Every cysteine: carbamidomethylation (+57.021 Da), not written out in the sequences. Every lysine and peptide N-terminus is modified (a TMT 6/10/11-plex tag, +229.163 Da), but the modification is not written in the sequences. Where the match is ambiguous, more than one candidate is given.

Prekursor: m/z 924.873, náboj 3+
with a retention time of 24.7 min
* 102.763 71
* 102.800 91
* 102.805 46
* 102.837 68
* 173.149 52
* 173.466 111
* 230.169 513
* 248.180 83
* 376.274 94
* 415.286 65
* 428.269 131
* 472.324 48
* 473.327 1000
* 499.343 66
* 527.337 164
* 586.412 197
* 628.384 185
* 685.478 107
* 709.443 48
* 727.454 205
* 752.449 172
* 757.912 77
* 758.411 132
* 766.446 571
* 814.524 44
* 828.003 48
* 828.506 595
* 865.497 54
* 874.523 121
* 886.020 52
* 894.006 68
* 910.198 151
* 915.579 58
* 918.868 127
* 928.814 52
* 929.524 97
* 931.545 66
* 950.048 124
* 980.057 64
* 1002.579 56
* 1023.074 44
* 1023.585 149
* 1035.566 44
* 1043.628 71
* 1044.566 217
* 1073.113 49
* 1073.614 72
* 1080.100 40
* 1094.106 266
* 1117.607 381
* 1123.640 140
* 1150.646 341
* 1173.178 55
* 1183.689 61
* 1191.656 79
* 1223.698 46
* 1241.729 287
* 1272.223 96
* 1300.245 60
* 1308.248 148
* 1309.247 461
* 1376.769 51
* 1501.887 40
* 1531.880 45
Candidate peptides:
  PTVTVFGADGKPTGATEVLPK (high, 99%)
Chemical formula: C118[13C]12H213N26[15N]3O36
Theoretical neutral mass: 2771.6042 Da
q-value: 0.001
Protein: 60S ribosomal protein L4-like protein (CTHT_0061540, G0SFC3)
Residues: 5-25
Organism: Chaetomium thermophilum
Measured neutral mass: 2771.597 Da
Annotated peaks:
* 102.763 71 <?>
* 102.800 91 <?>
* 102.805 46 <?>
* 102.837 68 <?>
* 173.149 52 <?>
* 173.466 111 <?>
* 230.169 513 <tag ion>
* 248.180 83 <?>
* 376.274 94 <y1>
* 415.286 65 <internal-GK>
* 428.269 131 <b2>
* 472.324 48 <?>
* 473.327 1000 <y2>
* 499.343 66 <a3>
* 527.337 164 <b3>
* 586.412 197 <y3>
* 628.384 185 <b4>
* 685.478 107 <y4>
* 709.443 48 <b5-H2O>
* 727.454 205 <b5>
* 752.449 172 <?>
* 757.912 77 <?>
* 758.411 132 <?>
* 766.446 571 <b11^2>
* 814.524 44 <y5>
* 828.003 48 <?>
* 828.506 595 <y12^2>
* 865.497 54 <b13^2>
* 874.523 121 <b6>
* 886.020 52 <y13^2>
* 894.006 68 <b14^2>
* 910.198 151 <?>
* 915.579 58 <?>
* 918.868 127 <prec-H2O^3>
* 928.814 52 <?>
* 929.524 97 <b15^2>
* 931.545 66 <b7>
* 950.048 124 <y15^2>
* 980.057 64 <b16^2>
* 1002.579 56 <b8>
* 1023.074 44 <?>
* 1023.585 149 <y16^2>
* 1035.566 44 <b17-H2O^2>
* 1043.628 71 <y8>
* 1044.566 217 <b17^2>
* 1073.113 49 <y17^2>
* 1073.614 72 <y17^2 13C>
* 1080.100 40 <?>
* 1094.106 266 <b18^2>
* 1117.607 381 <b9>
* 1123.640 140 <y18^2>
* 1150.646 341 <b19^2>
* 1173.178 55 <y19^2>
* 1183.689 61 <?>
* 1191.656 79 <?>
* 1223.698 46 <y20^2>
* 1241.729 287 <y10>
* 1272.223 96 <?>
* 1300.245 60 <?>
* 1308.248 148 <?>
* 1309.247 461 <?>
* 1376.769 51 <?>
* 1501.887 40 <?>
* 1531.880 45 <b11>

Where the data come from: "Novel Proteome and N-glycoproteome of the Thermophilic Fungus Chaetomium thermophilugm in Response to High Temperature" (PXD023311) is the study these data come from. Organism of origin: Thermochaetoides thermophila. Sample conditions: strain: CGMCC 3.17990; material: mycelium; medium: CCM medium; time: 3 days growth; temperature: 30, 50 and 55 °C mixed in one TMT set; fraction: 13. The proteins were cleaved with trypsin. The spectra come from Q Exactive Plus, and fragmentation was by HCD.